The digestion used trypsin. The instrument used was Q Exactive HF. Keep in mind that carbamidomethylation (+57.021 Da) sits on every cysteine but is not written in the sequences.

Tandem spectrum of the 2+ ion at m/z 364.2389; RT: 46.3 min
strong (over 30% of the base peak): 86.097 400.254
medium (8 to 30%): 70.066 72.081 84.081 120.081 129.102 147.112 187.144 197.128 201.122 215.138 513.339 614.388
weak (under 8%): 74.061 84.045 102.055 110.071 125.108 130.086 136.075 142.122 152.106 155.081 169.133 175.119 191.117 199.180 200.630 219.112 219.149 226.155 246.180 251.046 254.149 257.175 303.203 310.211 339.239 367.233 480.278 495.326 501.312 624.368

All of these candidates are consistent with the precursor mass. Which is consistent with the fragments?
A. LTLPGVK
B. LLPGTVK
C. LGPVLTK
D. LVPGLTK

Answer A: LTLPGVK. Per candidate, the matched b and y ions number 9 for A, 4 for B, 3 for C and 4 for D.

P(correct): 99%
Fragment assignments: 147.11 y1, 246.18 y2, 303.20 y3, 400.25 y4, 200.63 y4++, 513.34 y5, 257.18 y5++, 614.39 y6, 215.14 b2, 129.10 y1-H2O, 130.09 y1-NH3, 197.13 b2-H2O, 310.21 b3-H2O, 187.14 a2, 155.08 PG internal, 254.15 PGV internal, 367.23 LPGV internal, 70.07 immonium P, 72.08 immonium V, 74.06 immonium T, 84.08 immonium K-NH3, 86.10 immonium L/I